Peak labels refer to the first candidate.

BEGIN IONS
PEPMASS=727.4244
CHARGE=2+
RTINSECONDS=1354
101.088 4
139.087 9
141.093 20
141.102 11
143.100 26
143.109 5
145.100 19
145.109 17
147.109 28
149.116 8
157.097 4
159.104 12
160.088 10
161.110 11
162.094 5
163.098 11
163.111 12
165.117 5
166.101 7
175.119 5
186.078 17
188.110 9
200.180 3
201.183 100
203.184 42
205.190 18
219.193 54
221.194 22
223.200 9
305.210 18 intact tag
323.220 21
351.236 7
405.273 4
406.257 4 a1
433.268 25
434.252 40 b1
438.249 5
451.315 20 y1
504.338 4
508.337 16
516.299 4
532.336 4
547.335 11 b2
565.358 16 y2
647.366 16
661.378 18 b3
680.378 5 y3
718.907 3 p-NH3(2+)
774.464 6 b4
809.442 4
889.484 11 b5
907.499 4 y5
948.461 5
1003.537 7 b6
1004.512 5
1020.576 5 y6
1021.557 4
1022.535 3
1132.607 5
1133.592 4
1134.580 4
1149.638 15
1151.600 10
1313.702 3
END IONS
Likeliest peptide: (+304.21)-ELNLDNK(+304.21) 98%
PTMs: an iTRAQ 8-plex tag on the N-terminus and an iTRAQ 8-plex tag on K7
Calculated mass: 1452.8398 Da
Share of listed intensity explained: 20%
Cleavages seen: 6 of 6
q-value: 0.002
Source protein: Translation initiation factor IF-2 (infB, B0JU67)
Location: 14-20
Species: Microcystis aeruginosa
Observed mass: 1452.834 Da
Order not fixed by the main ion series: none

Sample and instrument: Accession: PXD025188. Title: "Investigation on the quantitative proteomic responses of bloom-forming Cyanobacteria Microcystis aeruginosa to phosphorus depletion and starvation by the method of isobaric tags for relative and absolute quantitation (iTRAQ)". Sample: Microcystis aeruginosa. The sample: strain: FACHB-905; material: cells; medium: BG-11 with varied phosphorus; time: 7 days; mixed conditions: phosphorus 5.4 mg/L (2 replicates), 0.054 mg/L (3 replicates), 0 mg/L (3 replicates); fraction: SCX fraction 9. Protein cleavage by trypsin. Instrument used: Q Exactive HF. Fragmentation used: HCD.